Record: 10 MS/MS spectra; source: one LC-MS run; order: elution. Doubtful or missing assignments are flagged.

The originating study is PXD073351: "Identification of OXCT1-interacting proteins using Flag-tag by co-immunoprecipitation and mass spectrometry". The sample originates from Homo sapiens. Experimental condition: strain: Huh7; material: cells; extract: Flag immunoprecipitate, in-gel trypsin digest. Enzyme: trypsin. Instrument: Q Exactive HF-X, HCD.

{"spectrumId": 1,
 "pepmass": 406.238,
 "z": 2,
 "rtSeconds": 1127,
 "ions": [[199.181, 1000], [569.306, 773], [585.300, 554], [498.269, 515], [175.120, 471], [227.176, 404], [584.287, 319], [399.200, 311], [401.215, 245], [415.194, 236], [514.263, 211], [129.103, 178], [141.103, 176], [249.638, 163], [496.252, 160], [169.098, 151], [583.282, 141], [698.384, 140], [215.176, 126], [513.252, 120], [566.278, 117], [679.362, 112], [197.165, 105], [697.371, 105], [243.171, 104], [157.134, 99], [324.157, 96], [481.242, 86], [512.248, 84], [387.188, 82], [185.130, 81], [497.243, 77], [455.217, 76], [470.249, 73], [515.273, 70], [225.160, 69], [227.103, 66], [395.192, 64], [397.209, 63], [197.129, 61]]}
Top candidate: IIAP(ox)PER, 0.40
Assigned peaks:
157.134 → IA-CO internal
175.120 → y1
185.130 → IA internal
199.181 → a2
227.103 → PE internal
227.176 → b2
401.215 → y3
496.252 → y4-H2O
514.263 → y4
585.300 → y5
698.384 → y6

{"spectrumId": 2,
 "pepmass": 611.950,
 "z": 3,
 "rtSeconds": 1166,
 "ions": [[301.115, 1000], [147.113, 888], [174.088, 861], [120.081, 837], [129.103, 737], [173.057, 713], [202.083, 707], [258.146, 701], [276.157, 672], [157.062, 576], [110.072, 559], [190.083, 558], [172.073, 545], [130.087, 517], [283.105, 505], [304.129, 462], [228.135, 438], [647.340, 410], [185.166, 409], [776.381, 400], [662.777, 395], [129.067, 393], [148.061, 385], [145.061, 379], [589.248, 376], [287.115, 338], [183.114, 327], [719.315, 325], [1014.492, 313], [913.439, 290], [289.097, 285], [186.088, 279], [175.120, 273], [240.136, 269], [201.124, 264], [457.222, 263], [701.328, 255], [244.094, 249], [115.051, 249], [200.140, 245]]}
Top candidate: no peptide assigned

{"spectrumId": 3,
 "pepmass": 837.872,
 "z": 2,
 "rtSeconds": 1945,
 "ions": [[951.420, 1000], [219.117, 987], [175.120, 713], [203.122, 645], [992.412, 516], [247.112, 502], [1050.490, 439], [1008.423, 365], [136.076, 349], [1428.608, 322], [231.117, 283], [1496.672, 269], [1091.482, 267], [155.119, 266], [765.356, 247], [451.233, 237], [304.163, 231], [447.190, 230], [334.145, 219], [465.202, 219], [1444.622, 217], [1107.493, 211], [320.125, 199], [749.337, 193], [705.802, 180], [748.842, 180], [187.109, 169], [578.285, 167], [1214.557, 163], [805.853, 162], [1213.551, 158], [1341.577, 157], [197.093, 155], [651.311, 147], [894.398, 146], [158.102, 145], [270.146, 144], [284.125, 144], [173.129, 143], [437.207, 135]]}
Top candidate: no peptide assigned

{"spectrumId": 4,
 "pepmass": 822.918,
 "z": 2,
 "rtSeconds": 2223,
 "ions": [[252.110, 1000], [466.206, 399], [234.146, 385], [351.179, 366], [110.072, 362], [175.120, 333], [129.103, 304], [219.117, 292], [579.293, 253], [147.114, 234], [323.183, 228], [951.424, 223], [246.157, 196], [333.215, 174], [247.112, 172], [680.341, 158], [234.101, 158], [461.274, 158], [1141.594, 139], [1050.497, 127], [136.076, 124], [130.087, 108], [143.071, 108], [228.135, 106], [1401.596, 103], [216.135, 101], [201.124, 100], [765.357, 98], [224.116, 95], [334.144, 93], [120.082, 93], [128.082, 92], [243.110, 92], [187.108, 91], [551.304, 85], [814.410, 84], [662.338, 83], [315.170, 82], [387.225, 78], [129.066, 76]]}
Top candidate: GGHVDLTMLGAMQVSK as its M+1 isotope, 0.90
Matched intensity: 64% | Cleavages seen: 9 of 15 | Protein match: Succinyl-CoA:3-ketoacid coenzyme A transferase 1, mitochondrial (OXCT1, P55809) | Stretches of unproven order: G1-H3, M8-M12
Assigned peaks:
110.072 → immonium H
129.066 → GA internal
129.103 → y1-H2O
130.087 → y1-NH3
147.114 → y1
187.108 → VS internal
216.135 → y2-H2O
224.116 → a3
228.135 → QV internal
234.101 → b3-H2O
234.146 → y2
252.110 → b3
315.170 → QVS internal
323.183 → a4
333.215 → y3
351.179 → b4
461.274 → y4
466.206 → b5
579.293 → b6
680.341 → b7

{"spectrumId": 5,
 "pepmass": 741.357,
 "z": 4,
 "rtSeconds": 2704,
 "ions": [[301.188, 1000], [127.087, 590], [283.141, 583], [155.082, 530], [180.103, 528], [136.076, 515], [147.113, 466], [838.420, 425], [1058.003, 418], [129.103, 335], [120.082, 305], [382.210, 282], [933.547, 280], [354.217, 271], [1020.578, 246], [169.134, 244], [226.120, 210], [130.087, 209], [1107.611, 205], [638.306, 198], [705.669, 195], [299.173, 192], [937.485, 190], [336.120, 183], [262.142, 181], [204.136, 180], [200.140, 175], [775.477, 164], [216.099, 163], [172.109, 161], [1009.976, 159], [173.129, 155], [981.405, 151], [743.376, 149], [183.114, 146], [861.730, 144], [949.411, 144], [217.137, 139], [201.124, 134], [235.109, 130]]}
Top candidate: GPQVYTMAPPKEEMTQSQVSITC(cam)MVK with a sodium ion in place of a proton (+21.982 Da); the site is not settled, 0.40
Assigned peaks:
127.087 → a2
129.103 → y1-H2O
130.087 → y1-NH3
136.076 → immonium Y
147.113 → y1
155.082 → b2
173.129 → SI-CO internal
183.114 → SI-H2O internal
201.124 → SI internal
216.099 → QS internal
226.120 → PQ internal
283.141 → b3
354.217 → a4
382.210 → b4
638.306 → y5
705.669 → y18^3
838.420 → y7
937.485 → y8
1058.003 → y18^2

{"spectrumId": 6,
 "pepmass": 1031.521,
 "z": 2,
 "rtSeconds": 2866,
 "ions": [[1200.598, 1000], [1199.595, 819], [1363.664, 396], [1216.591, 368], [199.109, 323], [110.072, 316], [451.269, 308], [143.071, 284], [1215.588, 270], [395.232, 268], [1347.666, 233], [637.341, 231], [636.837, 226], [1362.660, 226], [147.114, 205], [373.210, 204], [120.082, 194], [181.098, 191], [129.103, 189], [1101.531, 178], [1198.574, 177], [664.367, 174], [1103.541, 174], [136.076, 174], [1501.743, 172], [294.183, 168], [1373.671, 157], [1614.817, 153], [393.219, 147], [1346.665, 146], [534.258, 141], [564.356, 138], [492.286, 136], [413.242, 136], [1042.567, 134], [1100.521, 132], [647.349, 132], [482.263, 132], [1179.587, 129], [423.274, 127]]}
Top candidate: no peptide assigned

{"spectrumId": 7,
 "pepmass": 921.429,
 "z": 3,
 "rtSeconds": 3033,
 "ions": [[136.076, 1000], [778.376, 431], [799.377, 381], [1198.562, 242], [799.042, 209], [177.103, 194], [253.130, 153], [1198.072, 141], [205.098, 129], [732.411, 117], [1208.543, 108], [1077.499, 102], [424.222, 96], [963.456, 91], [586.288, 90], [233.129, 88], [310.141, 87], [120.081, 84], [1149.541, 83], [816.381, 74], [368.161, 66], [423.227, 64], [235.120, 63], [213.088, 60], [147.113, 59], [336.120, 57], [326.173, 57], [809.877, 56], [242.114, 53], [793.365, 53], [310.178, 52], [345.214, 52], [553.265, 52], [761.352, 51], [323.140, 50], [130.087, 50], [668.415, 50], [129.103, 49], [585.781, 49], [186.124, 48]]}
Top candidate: GFYPPDIYTEWK(cam)MNGQPQENYK, 0.50 / GFYPPDIYTE(cam)WKMNGQPQENYK, 0.15
The peaks do not settle the modification site.
Assigned peaks for the first candidate:
120.081 → immonium F
129.103 → y1-H2O
130.087 → y1-NH3
136.076 → immonium Y
147.113 → y1
177.103 → a2
205.098 → b2
213.088 → PD internal
310.141 → PPD internal
310.178 → y2
326.173 → PDI internal
368.161 → b3
423.227 → PPDI internal
424.222 → y3
553.265 → y4
586.288 → PPDIY internal
761.352 → y6-NH3
778.376 → y6
799.042 → y19^3
799.377 → y19^3 13C
963.456 → y8
1077.499 → y9
1149.541 → y18^2
1198.072 → y19^2
1208.543 → y10

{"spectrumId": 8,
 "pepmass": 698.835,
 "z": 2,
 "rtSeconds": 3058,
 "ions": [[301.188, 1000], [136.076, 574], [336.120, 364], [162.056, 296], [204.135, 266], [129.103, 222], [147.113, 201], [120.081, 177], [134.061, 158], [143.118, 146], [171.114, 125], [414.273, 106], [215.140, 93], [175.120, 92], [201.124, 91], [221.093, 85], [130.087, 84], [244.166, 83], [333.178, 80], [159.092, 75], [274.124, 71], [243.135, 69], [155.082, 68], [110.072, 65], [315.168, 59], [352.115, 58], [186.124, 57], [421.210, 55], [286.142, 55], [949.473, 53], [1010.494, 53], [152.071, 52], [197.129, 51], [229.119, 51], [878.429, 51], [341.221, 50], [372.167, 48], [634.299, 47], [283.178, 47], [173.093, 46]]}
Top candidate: YGDLANW(diox)MIPGK, 0.50 / YGDLANWM(diox)IPGK, 0.35
The peaks do not settle the modification site.
Assigned peaks for the first candidate:
129.103 → y1-H2O
130.087 → y1-NH3
136.076 → immonium Y
147.113 → y1
155.082 → PG internal
159.092 → immonium W
186.124 → y2-H2O
201.124 → DL-CO internal
204.135 → y2
221.093 → b2
229.119 → DL internal
283.178 → y3-H2O
286.142 → GDL internal
301.188 → y3
336.120 → b3
414.273 → y4

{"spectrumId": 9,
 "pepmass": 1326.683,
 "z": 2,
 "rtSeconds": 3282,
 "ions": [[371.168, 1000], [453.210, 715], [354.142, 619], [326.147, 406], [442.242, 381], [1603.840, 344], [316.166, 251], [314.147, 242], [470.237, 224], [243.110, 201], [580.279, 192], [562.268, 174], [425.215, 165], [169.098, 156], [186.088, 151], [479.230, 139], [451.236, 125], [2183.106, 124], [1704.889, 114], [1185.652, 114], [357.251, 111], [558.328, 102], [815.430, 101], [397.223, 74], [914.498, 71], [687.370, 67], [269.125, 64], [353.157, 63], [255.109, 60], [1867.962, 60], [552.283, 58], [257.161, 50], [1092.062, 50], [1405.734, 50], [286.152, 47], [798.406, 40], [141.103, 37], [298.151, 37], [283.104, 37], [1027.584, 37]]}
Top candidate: (cam)-AGGAGVPAFYTPTGYGTLVQEGGSPIK, 0.70
Assigned peaks:
141.103 → PA-CO internal
169.098 → PA internal
186.088 → b2
243.110 → b3
286.152 → a4
314.147 → b4
316.166 → PAF internal
353.157 → b5-H2O
357.251 → y3
371.168 → b5
442.242 → a6
470.237 → b6
479.230 → PAFY internal
558.328 → y6
580.279 → PAFYT internal
687.370 → y7
798.406 → y8-NH3
815.430 → y8
914.498 → y9
1027.584 → y10
1092.062 → y21^2
1185.652 → y12
1405.734 → y14
1603.840 → y16
1704.889 → y17
1867.962 → y18
2183.106 → y21

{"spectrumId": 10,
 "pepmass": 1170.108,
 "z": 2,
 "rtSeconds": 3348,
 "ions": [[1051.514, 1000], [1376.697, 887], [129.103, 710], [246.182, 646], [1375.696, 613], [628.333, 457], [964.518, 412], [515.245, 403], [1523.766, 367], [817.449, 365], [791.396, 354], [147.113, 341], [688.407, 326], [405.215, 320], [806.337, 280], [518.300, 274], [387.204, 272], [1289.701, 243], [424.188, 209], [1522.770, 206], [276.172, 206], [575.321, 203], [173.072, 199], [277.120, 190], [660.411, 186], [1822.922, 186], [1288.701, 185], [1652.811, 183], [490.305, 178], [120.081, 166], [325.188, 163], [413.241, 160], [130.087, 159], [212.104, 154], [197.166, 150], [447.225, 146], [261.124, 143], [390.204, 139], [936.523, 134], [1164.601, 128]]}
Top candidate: KFELGLEFPNLPYYIDGD(-h2o)VK, 0.50 / KFELGLEFPNLPYYID(-h2o)GDVK, 0.40
The peaks do not settle the modification site.
Protein match: Glutathione S-transferase class-mu 26 kDa isozyme (P08515)
Assigned peaks for the first candidate:
120.081 → immonium F
129.103 → y1-H2O
130.087 → y1-NH3
147.113 → y1
212.104 → PN internal
246.182 → y2
261.124 → PY internal
276.172 → b2
277.120 → FE internal
325.188 → y3-H2O
387.204 → b3-H2O
390.204 → FEL internal
405.215 → b3
413.241 → ELGL internal
424.188 → PYY internal
447.225 → FELG internal
490.305 → a4
515.245 → y5
518.300 → b4
575.321 → b5
628.333 → y6
660.411 → a6
688.407 → b6
791.396 → y7
817.449 → b7
936.523 → a8
964.518 → b8
1051.514 → y9
1164.601 → y10
1288.701 → b11
1289.701 → b11 13C
1375.696 → y12
1376.697 → y12 13C
1522.770 → y13
1523.766 → y13 13C